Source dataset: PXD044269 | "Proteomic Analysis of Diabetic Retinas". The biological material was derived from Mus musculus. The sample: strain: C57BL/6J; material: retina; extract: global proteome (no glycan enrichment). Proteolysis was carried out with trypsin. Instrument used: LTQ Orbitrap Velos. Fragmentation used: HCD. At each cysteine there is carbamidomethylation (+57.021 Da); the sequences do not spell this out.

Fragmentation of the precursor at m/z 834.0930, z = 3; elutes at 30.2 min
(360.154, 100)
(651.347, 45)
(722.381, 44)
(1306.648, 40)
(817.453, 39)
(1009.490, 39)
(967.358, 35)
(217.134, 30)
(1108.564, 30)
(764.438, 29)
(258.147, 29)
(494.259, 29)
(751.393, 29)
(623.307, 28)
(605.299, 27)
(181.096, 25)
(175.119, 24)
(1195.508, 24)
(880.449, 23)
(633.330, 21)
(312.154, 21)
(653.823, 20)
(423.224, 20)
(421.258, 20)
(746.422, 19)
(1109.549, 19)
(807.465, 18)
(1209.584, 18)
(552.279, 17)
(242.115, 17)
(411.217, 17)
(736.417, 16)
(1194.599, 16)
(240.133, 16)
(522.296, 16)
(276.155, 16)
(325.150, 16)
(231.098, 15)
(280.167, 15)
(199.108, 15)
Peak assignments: 276.16: y2 +EK, 423.22: y3 +F, 494.26: y4 +A, 623.31: y5 +E, 312.15: y5 2+, 751.39: y6 +K, 880.45: y7 +E, 1009.49: y8 +E, 1108.56: y9 +V, 1209.58: y10 +T, 605.30: y10 2+, 1306.65: y11 +P, 653.82: y11 2+, 421.26: b4, 522.30: b5 +T, 651.35: b6 +E, 764.44: b7 +L, 1194.60: b11, 258.15: y2-H2O, 633.33: b6-H2O, 746.42: b7-H2O, 817.45: b8-H2O, 181.10: int PT-H2O, 199.11: int PT, 231.10: int TE, 360.15: int PFD
Likeliest peptide: IGLHTELAPFDPTVEEKEAFEK
Chance of being right: 0.99
Mods: none; Monoisotopic mass: 2499.2533 Da; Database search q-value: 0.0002; Protein: Secretoglobin family 2B member 2 (Scgb2b2, Q6UGQ3); Taxon: Mus musculus; Order not fixed by the main ion series: I1-H4, A8-D11, E21-K22